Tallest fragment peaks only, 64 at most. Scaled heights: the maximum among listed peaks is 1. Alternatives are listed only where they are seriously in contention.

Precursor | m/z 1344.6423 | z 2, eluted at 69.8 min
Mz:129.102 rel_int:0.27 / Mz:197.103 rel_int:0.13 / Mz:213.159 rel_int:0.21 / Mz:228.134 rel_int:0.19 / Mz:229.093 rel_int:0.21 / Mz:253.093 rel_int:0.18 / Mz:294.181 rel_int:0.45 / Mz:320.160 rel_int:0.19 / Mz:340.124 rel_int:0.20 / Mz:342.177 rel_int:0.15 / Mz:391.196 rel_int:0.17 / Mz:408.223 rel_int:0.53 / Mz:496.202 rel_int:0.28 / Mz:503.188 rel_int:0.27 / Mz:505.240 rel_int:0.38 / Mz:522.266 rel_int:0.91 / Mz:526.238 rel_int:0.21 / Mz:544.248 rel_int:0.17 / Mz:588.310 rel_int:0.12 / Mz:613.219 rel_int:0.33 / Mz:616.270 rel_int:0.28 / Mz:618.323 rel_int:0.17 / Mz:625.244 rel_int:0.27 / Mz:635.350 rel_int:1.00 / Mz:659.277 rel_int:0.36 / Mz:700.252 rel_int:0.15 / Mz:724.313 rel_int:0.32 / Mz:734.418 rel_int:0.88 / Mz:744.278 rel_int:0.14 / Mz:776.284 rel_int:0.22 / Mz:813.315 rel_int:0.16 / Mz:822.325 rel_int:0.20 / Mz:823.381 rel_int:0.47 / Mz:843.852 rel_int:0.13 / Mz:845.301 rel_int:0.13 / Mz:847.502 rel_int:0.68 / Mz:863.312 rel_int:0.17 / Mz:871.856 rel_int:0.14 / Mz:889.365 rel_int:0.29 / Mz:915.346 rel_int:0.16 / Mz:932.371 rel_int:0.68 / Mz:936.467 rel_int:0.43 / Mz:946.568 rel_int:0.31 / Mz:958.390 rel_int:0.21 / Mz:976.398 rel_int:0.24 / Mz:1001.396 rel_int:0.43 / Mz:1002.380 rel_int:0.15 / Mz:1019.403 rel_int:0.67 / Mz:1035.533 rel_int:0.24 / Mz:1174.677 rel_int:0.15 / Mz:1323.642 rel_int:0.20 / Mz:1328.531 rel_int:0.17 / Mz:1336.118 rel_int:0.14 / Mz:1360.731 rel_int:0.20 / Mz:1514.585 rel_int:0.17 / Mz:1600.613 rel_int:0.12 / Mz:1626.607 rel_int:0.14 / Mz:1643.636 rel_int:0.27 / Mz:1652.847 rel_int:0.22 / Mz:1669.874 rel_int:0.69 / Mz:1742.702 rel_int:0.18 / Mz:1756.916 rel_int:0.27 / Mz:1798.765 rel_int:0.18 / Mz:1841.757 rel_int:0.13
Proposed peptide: (carb)-IYSHDGTDSPPDADEVVIVLNNFK
Estimated probability: 99%
Mods: carbamylation on the N-terminus | Elemental formula: C118H178N30O42 | Precursor mass error: -0.5 ppm | Backbone bonds with an ion: 16 of 23 | Source protein: UDP-glucose:glycoprotein glucosyltransferase 1 (UGGT1, Q9NYU2) | Neutral mass: 2687.270 Da | Residues the ladder does not order: I1-Y2, S3-H4, G6-T7, P10-D12, A13-D14, F23-K24
Ion assignments: 294.181 = y2, 408.223 = y3, 522.266 = y4, 635.350 = y5, 734.418 = y6, 847.502 = y7, 946.568 = y8, 1174.677 = y10, 1360.731 = y12, 1669.874 = y15, 1756.916 = y16, 936.467 = y17++, 320.160 = b2, 544.248 = b4, 659.277 = b5, 932.371 = b8, 1019.403 = b9, 1328.531 = b12, 1514.585 = b14, 1643.636 = b15, 822.325 = b15++, 1742.702 = b16, 871.856 = b16++, 1841.757 = b17, 391.196 = y3-NH3, 505.240 = y4-NH3, 618.323 = y5-NH3, 1652.847 = y15-NH3, 526.238 = b4-H2O, 1001.396 = b9-H2O, 813.315 = b15-H2O++, 129.102 = a1, 1336.118 = parent-NH3++, 213.159 = internal VI, 228.134 = internal LN, 229.093 = internal NN, 253.093 = internal HD, 340.124 = internal SHD, 342.177 = internal LNN, 496.202 = internal PPDAD, 503.188 = internal YSHD, 625.244 = internal PPDADE

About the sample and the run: Species: Homo sapiens. Sample details: clinical group: histologically normal; time: fetal; material: testis; extract: basic reversed-phase peptide fractionation; method: basic reversed-phase fractionation, LTQ Orbitrap Elite; fraction: 06. The proteins underwent trypsin digestion. Fragmented using HCD.